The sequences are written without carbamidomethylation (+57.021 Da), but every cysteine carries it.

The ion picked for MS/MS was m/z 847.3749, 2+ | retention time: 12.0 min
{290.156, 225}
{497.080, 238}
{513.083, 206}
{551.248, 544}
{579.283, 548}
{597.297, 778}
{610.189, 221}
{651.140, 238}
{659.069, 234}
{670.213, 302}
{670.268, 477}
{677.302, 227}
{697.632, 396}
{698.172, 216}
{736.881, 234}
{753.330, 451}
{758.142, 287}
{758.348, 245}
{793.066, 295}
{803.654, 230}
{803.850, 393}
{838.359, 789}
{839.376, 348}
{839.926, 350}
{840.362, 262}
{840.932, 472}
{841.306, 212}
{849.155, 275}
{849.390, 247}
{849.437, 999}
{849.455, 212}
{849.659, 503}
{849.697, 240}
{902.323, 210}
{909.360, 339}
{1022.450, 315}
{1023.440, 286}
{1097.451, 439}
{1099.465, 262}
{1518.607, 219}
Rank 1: unassigned
Observed mass: 1692.735 Da

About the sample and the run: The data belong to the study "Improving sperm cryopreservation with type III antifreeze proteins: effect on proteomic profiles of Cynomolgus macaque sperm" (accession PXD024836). Proteolysis: trypsin. Instrument of acquisition: timsTOF Pro.